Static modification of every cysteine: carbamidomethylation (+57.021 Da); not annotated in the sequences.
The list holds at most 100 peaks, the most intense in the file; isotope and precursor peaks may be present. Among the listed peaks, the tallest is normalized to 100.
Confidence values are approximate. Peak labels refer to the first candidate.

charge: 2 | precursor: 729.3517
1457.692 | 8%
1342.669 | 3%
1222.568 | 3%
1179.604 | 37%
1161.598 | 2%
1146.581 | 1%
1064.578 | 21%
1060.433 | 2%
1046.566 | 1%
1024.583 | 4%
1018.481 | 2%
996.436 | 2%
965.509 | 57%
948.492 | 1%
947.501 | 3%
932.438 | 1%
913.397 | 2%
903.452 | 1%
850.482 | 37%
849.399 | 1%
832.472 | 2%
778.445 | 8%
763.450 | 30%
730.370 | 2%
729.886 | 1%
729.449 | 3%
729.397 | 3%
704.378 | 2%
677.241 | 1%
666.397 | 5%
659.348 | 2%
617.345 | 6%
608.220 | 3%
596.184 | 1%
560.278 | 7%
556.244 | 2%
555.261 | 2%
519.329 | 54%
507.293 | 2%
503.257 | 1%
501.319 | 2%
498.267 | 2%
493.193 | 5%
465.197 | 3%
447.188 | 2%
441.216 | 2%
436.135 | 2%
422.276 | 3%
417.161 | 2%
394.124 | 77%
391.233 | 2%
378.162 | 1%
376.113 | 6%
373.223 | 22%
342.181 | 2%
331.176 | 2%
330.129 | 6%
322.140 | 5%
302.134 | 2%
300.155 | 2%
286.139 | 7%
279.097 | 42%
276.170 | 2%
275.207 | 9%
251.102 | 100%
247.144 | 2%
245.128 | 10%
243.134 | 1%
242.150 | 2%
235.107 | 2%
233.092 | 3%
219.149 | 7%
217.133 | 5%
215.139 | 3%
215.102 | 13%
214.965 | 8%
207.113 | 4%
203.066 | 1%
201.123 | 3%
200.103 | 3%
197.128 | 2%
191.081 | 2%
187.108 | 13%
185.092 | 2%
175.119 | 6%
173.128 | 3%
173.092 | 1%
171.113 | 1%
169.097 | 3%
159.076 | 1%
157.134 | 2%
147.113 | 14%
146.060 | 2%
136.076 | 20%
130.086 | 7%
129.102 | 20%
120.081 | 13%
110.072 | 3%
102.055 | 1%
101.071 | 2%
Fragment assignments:
F immonium	120.081
y1-H2O	129.102
y1-NH3	130.086
Y immonium	136.076
y1	147.113
internal SP	185.092
internal DV-CO	187.108
internal DS	203.066
internal DV	215.102
internal PF-CO	217.133
internal PF	245.128
a2	251.102
y2	275.207
internal FK	276.170
b2	279.097
internal VDS	302.134
internal DVD	330.129
internal PFP	342.181
internal PFK	373.223
b3-H2O	376.113
b3	394.124
internal DVDS	417.161
y3	422.276
internal DSPF	447.188
a4	465.197
b4	493.193
y4-H2O	501.319
y4	519.329
b5	608.220
internal PFPFK	617.345
y5	666.397
b6-H2O	677.241
y6	763.450
y7-H2O	832.472
y7	850.482
y8-H2O	947.501
y8	965.509
y9-H2O	1046.566
y9	1064.578
y10-H2O	1161.598
y10	1179.604
y11	1342.669
prec	1457.692
Best hit: DYDVDSPFPFKK, 0.99
Modified residues: none | Elemental formula: C69H96N14O21 | Monoisotopic mass: 1456.6874 Da | Precursor mass error: +1.0 ppm | Bonds covered: 11 of 11

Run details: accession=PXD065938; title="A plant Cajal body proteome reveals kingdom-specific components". The sample was prepared from Nicotiana benthamiana. Sample conditions: material: leaf; extract: streptavidin-enriched biotinylated proteins; treatment: biotin labelling; method: Q Exactive HF, top7; pooled peak list. Digestion of the proteins employed trypsin. Multiply charged fragments may be listed at their singly charged m/z, since the data were charge-deconvoluted.